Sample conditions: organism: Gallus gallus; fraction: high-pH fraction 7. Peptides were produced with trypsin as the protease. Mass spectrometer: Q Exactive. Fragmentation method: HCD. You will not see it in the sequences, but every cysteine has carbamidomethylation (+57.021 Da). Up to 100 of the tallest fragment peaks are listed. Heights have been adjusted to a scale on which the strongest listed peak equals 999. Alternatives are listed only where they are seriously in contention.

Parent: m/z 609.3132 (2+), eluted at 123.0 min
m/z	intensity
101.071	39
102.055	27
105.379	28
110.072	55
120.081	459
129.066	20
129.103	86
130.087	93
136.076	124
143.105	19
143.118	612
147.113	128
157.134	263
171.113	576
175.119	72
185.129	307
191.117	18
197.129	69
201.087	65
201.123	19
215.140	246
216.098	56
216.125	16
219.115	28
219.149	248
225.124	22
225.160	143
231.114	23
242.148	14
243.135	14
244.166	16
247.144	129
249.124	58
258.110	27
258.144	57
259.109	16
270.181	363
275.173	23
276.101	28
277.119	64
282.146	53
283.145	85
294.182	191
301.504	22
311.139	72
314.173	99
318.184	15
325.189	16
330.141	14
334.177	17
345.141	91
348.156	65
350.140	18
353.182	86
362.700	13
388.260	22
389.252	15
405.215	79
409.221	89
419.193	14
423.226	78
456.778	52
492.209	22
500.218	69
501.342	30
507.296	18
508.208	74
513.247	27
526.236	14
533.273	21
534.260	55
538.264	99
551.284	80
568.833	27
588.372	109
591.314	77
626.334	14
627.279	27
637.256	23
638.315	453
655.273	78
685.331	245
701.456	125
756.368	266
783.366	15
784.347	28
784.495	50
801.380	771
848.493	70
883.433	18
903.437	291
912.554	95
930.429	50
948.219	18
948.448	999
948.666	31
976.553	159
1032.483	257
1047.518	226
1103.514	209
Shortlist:
1) GLVFYSQEFK (confidence 99%)
PTMs: none | Formula: C59H84N12O16 | Theoretical neutral mass: 1216.6128 Da | Precursor error: -0.8 ppm | Bonds covered: 8 of 9 | Neutral mass: 1216.612 Da
Identified fragments: Q immonium = 101.071, E immonium = 102.055, F immonium = 120.081, y1-H2O+ = 129.103, y1-NH3+ = 130.087, Y immonium = 136.076, a2+ = 143.118, y1+ = 147.113, b2+ = 171.113, int. SQ = 216.098, int. VF-CO = 219.149, int. VF = 247.144, int. EF-CO = 249.124, int. QE = 258.110, int. EF-H2O = 259.109, b3+ = 270.181, int. EF = 277.119, int. FY-CO = 283.145, y2+ = 294.182, int. FY = 311.139, int. SQE = 345.141, y3-H2O+ = 405.215, y3+ = 423.226, int. SQEF = 492.209, int. YSQE = 508.208, y4-H2O+ = 533.273, y4-NH3+ = 534.260, y4+ = 551.284, y5+ = 638.315, y6-H2O+ = 783.366, y6-NH3+ = 784.347, y6+ = 801.380, y7-H2O+ = 930.429, y7+ = 948.448, y8+ = 1047.518
Probable co-eluting peptide: IAEFAFEYAR (2+, m/z 608.80): y1+ = 175.119, b2+ = 185.129, b3+ = 314.173, y3+ = 409.221, y4+ = 538.264, y5+ = 685.331, y6+ = 756.368, y7+ = 903.437, y8+ = 1032.483, y9+ = 1103.514